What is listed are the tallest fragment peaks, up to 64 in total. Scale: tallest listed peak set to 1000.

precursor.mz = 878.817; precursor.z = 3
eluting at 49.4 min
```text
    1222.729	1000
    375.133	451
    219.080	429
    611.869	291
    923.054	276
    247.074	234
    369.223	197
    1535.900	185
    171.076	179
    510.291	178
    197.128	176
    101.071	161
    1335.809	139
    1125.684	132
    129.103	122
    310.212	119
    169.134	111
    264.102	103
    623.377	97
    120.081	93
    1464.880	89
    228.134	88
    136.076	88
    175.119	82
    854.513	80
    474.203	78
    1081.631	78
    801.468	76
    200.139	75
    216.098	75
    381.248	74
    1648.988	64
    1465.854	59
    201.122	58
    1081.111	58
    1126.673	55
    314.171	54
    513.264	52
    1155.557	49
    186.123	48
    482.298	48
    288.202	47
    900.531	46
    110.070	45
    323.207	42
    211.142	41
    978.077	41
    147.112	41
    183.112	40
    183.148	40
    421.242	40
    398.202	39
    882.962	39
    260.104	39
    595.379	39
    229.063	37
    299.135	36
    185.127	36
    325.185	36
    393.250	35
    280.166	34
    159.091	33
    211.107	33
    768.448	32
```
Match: DMQVTSQPVIAELPPKVSVFVPPR
ID confidence: very high
Alternative assignments: none close
Molecular formula: C120H196N30O34S
Theoretical neutral mass: 2633.4251 Da
Cleavages seen: 14 of 23
Precursor neutral mass: 2633.429 Da
Fragment matches:
mz,ion
101.071,Imm-Q
120.081,Imm-F
169.134,internal PV-CO
175.119,y1
183.112,internal VT-H2O
183.148,internal LP-CO
185.127,internal IA
197.128,internal PV
200.139,internal QV-CO
201.122,internal VT
211.142,internal LP
216.098,internal SQ
219.080,a2
228.134,internal QV
229.063,b2-H2O
247.074,b2
260.104,internal MQ
310.212,internal PVI
314.171,internal IAE
323.207,internal PPK
325.185,internal QPV
369.223,y3
375.133,b3
381.248,internal PVIA
474.203,b4
510.291,internal PVIAE
611.869,y11++
623.377,internal PVIAEL
768.448,y14++
801.468,y7
900.531,y8
923.054,y17++
978.077,y18-H2O++
1081.111,y20++
1125.684,y10
1222.729,y11
1335.809,y12
1464.880,y13
1535.900,y14
1648.988,y15

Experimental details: Recorded for this sample: run type: standard. Fragmentation type: HCD. No biological sample was used; the peptides were synthesised.